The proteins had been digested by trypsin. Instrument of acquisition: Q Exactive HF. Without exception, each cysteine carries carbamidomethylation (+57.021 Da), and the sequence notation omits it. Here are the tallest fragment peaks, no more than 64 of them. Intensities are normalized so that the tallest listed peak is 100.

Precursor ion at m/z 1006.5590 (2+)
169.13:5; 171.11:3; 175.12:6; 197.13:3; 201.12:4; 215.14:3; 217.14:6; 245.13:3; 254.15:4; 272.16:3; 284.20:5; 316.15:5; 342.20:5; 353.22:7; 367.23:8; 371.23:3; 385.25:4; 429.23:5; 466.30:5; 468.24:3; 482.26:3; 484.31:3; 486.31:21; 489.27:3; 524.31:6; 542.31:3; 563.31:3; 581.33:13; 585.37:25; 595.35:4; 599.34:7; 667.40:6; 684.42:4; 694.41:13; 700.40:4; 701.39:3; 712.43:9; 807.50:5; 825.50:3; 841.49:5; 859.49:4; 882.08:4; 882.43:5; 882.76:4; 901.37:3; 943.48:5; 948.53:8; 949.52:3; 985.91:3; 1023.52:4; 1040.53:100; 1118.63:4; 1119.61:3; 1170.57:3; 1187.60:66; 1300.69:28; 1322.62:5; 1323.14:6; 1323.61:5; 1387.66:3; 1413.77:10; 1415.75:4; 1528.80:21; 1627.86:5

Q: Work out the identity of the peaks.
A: 175.12: y1+; 486.31: y4+; 585.37: y5+; 700.40: y6+; 943.48: y8+; 1040.53: y9+; 1187.60: y10+; 1300.69: y11+; 1413.77: y12+; 1528.80: y13+; 1627.86: y14+; 171.11: b2+; 284.20: b3+; 385.25: b4+; 484.31: b5+; 599.34: b6+; 712.43: b7+; 825.50: b8+; 1023.52: y9-NH3+; 1170.57: y10-NH3+; 367.23: b4-H2O+; 466.30: b5-H2O+; 581.33: b6-H2O+; 694.41: b7-H2O+; 807.50: b8-H2O+; 684.42: a7+; 169.13: VP-CO internal; 197.13: VP internal; 201.12: TV internal; 215.14: LT internal; 254.15: GLT-H2O internal; 272.16: GLT internal; 316.15: TVD internal; 342.20: DLL internal; 371.23: GLTV internal; 429.23: LTVD internal; 489.27: DLLF internal

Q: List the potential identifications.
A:
#1 LGLTVDLLFPNEDVPLTR, 0.99

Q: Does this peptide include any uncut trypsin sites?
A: No.

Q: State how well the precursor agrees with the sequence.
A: The calculated m/z comes out at 1006.5568, for an error of +2.2 ppm.

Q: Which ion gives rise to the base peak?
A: m/z 1040.53 represents y9+, namely the last 9 residues (PNEDVPLTR), charge 1+.